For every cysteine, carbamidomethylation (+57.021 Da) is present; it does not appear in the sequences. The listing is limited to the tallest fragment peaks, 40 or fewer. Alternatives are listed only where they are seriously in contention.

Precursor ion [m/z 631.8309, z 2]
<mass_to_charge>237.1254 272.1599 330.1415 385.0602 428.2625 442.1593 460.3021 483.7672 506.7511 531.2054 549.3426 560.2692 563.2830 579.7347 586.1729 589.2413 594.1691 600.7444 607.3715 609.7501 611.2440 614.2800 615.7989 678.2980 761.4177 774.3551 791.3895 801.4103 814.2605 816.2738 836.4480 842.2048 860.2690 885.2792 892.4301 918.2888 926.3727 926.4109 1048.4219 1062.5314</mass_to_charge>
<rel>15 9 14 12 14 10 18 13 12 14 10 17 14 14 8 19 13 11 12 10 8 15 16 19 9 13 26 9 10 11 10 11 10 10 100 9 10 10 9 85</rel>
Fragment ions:
m/z 563.2830: y(5)
m/z 678.2980: y(6)
m/z 791.3895: y(7)
m/z 892.4301: y(8)
m/z 1062.5314: y(10)
m/z 272.1599: b(3)
m/z 774.3551: y(7)-NH3
Sequences that fit:
- SLAVTLDSETAR (99%)
Modifications: none | Molecular formula: C52H91N15O21 | Precursor mass error: -3.3 ppm | Intensity explained: 40% | Bonds covered: 6 of 11 | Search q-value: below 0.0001 | Stretches of unproven order: S1-L2, S8-R12

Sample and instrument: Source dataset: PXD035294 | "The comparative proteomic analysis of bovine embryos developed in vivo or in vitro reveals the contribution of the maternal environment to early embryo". The sample originates from Bos taurus. Recorded for this sample: material: pool of 4 embryos; time: 4-6 cell stage. Digested with trypsin. Acquisition instrument: timsTOF.